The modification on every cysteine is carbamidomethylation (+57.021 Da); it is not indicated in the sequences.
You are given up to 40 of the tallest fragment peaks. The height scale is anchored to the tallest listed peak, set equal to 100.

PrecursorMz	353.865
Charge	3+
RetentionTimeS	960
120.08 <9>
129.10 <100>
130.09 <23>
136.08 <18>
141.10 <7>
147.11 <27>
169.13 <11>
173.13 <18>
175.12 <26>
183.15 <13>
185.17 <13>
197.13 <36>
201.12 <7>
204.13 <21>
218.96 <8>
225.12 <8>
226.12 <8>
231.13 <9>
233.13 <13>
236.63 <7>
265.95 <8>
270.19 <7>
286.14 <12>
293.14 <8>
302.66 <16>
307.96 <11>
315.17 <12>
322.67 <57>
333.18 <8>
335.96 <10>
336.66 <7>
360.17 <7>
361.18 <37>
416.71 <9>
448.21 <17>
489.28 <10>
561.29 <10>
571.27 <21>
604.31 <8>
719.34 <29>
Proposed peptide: KVIDDKGER, confident, 99%
Monoisotopic mass: 1058.5720 Da
Matched intensity: 24%
Cleavages seen: 6 of 8
Protein match: Heat shock protein hsp23.7 (Hsp23.7, Q5R1P4)
Protein positions: 165-173
Species: Bombyx mori
Observed mass: 1058.573 Da
Fragment matches: {"y1": 175.12, "y3": 361.18, "y4": 489.28, "y5": 604.31, "y5 2+": 302.66, "y6": 719.34, "y6 2+": 360.17, "y7 2+": 416.71, "y4-NH3 2+": 236.63, "int. KGE": 315.17}

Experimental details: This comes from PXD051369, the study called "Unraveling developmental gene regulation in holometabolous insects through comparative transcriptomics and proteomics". The sample was taken from Bombyx mori. Recorded for this sample: material: whole animal; time: pupa, day 3 post-pupation; stage: pupa. Proteins were proteolysed with trypsin. Spectra were acquired by HCD fragmentation; the instrument was Orbitrap Exploris 480.